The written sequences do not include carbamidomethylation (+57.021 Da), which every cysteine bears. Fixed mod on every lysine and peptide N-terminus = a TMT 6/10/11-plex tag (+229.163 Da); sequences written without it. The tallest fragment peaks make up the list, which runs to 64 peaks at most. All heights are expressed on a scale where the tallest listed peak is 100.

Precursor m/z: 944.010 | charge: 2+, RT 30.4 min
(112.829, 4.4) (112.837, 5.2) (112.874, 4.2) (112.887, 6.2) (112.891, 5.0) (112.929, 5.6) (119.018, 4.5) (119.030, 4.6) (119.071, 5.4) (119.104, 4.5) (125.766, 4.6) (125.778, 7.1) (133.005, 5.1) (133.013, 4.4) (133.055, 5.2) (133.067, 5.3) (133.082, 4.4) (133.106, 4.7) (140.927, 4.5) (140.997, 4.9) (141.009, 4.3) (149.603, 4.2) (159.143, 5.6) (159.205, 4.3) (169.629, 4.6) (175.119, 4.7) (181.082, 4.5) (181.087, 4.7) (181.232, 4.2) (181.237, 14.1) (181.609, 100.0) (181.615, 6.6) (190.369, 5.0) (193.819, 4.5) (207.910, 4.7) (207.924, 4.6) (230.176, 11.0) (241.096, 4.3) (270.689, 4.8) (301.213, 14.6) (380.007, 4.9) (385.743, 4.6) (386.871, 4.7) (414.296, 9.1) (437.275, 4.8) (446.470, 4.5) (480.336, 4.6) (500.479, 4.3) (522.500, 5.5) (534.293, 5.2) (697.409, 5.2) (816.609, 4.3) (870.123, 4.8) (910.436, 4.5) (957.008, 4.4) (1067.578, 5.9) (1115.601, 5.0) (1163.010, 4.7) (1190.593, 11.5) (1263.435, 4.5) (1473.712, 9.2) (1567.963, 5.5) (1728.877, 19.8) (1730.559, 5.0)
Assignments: 175.119 y1; 1190.593 y11; 1473.712 y14; 301.213 b1; 414.296 b2; 697.409 b5; 1067.578 b9
First choice: ALGPEPMAAAYVQPSR [highly likely]
Formula: C81[13C]4H136N21[15N]O24S; Theoretical neutral mass: 1885.9923 Da; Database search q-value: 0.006; Precursor neutral mass: 1886.005 Da; Order not shown by the fragments: G3-E5, P6-A9, A10-S15

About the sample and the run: The sample was obtained from Escherichia coli. The protein sample was treated with trypsin for digestion. Acquisition: HCD on Orbitrap Fusion.